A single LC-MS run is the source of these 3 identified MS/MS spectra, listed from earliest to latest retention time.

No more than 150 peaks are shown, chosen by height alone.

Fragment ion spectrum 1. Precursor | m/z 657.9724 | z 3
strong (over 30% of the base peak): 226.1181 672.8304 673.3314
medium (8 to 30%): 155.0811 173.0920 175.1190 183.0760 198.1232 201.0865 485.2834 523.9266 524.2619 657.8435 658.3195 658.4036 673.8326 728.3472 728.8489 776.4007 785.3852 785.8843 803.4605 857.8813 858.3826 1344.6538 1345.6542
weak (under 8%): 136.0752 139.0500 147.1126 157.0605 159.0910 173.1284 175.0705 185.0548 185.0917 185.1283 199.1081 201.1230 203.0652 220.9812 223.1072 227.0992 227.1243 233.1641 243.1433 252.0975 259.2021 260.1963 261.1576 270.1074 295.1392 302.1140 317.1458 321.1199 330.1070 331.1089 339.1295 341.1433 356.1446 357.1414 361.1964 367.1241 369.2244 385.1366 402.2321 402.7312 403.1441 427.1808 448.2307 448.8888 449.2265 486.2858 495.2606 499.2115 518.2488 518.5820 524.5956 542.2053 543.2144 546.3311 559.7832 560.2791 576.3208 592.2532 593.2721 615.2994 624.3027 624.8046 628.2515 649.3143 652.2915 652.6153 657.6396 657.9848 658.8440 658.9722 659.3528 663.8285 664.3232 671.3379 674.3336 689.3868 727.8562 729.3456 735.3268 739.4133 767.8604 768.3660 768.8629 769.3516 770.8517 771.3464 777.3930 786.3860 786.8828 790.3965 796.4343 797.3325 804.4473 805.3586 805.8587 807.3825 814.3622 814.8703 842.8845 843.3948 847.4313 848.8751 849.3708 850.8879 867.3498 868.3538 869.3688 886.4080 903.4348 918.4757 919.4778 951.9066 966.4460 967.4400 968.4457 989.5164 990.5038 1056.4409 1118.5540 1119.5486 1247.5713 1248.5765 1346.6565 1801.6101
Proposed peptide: EASDPQPEEADGGLKSWR
How sure: confident, 99%
Annotated peaks: 672.8304 y12++, 673.3314 y12++ isotope, 226.1181 int. PQ, 1344.6538 y12+, 785.3852 y14++, 173.0920 a2+, 673.8326 y12++ 2nd isotope, 1345.6542 y12+ isotope, 183.0760 b2-H2O+, 785.8843 y14++ isotope, 728.3472 y13-NH3++, 201.0865 b2+, 803.4605 y7+, 198.1232 int. PQ-CO, 175.1190 y1+, 728.8489 y13-NH3++ isotope, 786.3860 y14++ 2nd isotope, 1118.5540 y10+, 918.4757 y8+, 989.5164 y9+, 385.1366 b4-H2O+, 559.7832 y10++, 270.1074 b3-H2O+, 402.2321 y7++, 448.2307 y3+, 727.8562 y13-H2O++, 663.8285 y12-H2O++, 542.2053 int. PEEAD, 624.3027 y11++, 356.1446 int. PEE, 203.0652 int. SD, 1346.6565 y12+ 2nd isotope, 674.3336 y12++ 3rd isotope, 227.1243 int. PQ isotope, 403.1441 b4+, 576.3208 y4+, 886.4080 y16++, 427.1808 int. PEEA, 919.4778 y8+ isotope, 185.0548 int. SD-H2O, 1119.5486 y10+ isotope, 341.1433 int. DPQ, 495.2606 y9++, 624.8046 y11++ isotope, 729.3456 y13-NH3++ 2nd isotope, 175.0705 int. SD-CO, 361.1964 y2+, 402.7312 y7++ isotope, 159.0910 immonium W, 786.8828 y14++ 3rd isotope, 628.2515 b6+, 652.2915 precursor-NH3+++, 615.2994 y11-H2O++

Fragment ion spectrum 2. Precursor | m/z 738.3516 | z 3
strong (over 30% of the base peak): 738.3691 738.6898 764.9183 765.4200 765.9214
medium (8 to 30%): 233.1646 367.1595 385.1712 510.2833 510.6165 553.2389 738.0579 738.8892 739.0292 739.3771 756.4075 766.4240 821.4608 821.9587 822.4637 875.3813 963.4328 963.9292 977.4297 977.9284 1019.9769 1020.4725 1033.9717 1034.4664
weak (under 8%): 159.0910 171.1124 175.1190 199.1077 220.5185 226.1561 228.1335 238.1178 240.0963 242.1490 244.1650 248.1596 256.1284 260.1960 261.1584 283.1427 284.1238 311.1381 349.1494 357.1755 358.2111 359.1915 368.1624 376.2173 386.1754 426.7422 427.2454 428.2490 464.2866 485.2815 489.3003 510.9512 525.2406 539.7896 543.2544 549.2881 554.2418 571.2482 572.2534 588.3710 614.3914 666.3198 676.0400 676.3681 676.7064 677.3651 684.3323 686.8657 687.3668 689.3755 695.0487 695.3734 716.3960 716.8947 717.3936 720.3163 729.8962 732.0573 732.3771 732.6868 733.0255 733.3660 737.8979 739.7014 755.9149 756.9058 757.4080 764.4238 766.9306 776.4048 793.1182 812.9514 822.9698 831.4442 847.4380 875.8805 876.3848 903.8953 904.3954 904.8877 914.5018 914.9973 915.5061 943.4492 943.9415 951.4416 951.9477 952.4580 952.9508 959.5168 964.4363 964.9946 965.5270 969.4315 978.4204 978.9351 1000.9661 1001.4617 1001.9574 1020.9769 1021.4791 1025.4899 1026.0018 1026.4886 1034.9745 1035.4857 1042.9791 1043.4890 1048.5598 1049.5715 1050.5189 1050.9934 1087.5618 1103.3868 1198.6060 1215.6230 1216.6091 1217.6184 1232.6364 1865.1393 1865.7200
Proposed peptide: YFNNERYEAQRYDGFLK
How sure: probable, 90%
Annotated peaks: 977.4297 b15++, 977.9284 b15++ isotope, 1034.4664 b16++ isotope, 1033.9717 b16++, 875.3813 b13++, 875.8805 b13++ isotope, 904.3954 b14++ isotope, 283.1427 a2+, 903.8953 b14++, 1034.9745 b16++ 2nd isotope, 260.1960 y2+, 951.9477 y15++, 464.2866 y4+, 943.4492 y15-NH3++, 1025.4899 y16++, 876.3848 b13++ 2nd isotope, 549.2881 y9++, 969.4315 b7-H2O+, 311.1381 b2+

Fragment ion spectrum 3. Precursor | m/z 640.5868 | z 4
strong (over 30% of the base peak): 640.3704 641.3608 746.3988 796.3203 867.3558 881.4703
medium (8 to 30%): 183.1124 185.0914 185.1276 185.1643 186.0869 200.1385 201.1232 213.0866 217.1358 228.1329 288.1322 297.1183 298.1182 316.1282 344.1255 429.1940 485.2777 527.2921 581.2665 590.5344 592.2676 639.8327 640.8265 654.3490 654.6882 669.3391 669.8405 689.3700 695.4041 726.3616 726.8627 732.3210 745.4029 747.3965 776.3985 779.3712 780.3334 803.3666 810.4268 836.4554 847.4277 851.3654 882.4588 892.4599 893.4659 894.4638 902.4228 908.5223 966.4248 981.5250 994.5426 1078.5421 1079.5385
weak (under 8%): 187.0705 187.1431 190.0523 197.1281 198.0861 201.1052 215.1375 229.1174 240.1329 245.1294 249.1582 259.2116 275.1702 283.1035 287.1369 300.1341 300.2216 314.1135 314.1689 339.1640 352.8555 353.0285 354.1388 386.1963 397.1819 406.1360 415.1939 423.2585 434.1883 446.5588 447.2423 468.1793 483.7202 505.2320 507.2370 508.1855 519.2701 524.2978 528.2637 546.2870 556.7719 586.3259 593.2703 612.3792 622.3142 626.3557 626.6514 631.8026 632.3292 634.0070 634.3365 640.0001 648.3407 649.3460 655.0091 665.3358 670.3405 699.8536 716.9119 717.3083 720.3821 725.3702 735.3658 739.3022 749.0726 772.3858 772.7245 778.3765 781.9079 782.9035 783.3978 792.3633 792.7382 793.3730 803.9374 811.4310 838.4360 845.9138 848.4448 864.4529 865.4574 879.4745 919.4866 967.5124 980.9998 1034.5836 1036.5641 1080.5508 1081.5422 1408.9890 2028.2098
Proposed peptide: EGQGNLPVRGTIPDMIADSGKYIK
How sure: probable, 90%
Annotated peaks: 881.4703 y8+, 810.4268 y7+, 297.1183 b3-H2O+, 669.3391 y12++, 695.4041 y6+, 776.3985 y14++, 669.8405 y12++ isotope, 581.2665 b6-H2O+, 994.5426 y9+, 654.6882 y18+++ isotope, 654.3490 y18+++, 811.4310 y7+ isotope, 864.4529 y8-NH3+, 778.3765 b8-NH3+, 783.3978 b15++, 468.1793 b5-H2O+, 287.1369 a3+, 865.4574 y8-NH3+ isotope, 670.3405 y12++ 2nd isotope, 354.1388 b4-H2O+, 749.0726 y21+++, 187.0705 b2+, 423.2585 y3+, 446.5588 y12+++, 546.2870 b11-H2O++

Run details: In terms of species, the sample is from Homo sapiens. Sample conditions: strain: HEK293; material: cell lysate; extract: GFP-Trap affinity pull-down. Proteolysis was carried out with trypsin. The instrument was Q Exactive HF-X, and the fragmentation method was HCD.